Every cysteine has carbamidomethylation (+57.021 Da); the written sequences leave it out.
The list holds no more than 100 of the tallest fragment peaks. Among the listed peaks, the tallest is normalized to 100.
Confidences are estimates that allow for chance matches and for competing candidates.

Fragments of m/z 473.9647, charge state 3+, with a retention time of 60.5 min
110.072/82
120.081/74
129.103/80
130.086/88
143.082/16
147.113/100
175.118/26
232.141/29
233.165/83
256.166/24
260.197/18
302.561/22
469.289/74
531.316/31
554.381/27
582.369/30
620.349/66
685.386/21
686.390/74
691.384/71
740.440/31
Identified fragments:
147.11 y1+ +K
260.20 y2+ +L
469.29 b5+
582.37 b6+ +I
740.44 b8+ +AS
531.32 b11++ +HAL
129.10 y1-H2O+
130.09 y1-NH3+
554.38 a6+
143.08 internal AA
256.17 internal AAI
110.07 immonium H
Call: RIGAAIASHALVLK 90%
Modified residues: none
Molecular formula: C64H114N20O16
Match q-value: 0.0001
From protein: Threonine--tRNA ligase (thrS, A0AAD3X8C7)
Protein positions: 644-657
Neutral mass: 1418.872 Da
Order taken from the database: R1-A5, A7-S8, H9-L11

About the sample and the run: This one is from Microbacterium sp. Sample conditions: strain: Viu2A. Proteolysis was carried out with trypsin. Note that the instrument was Q Exactive HF.